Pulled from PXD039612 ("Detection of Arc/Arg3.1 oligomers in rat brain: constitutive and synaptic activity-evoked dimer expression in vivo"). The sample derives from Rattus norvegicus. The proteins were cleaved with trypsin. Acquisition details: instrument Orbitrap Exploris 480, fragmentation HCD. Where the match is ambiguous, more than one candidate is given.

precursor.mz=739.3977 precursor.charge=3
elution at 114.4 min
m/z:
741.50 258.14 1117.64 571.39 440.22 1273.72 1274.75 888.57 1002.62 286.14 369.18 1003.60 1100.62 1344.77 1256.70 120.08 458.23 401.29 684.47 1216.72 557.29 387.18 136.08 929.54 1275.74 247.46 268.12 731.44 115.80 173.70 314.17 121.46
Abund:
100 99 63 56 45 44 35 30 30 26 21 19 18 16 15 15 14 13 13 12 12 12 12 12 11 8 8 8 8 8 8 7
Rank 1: (+57.02)-DLTAVSNNAGVDNFGLGLLLR
Probability: 25%
Competing matches: D(+57.02)LTAVSNNAGVDNFGLGLLLR [15%]
Labelled peaks for the leading candidate: 401.29 (y3), 571.39 (y5), 684.47 (y6), 741.50 (y7), 888.57 (y8), 1002.62 (y9), 1117.64 (y10), 1216.72 (y11), 1273.72 (y12), 1344.77 (y13), 286.14 (b2), 387.18 (b3), 458.23 (b4), 557.29 (b5), 1100.62 (y10-17), 1256.70 (y12-17), 369.18 (b3-18), 440.22 (b4-18), 258.14 (a2), 120.08 (F immonium)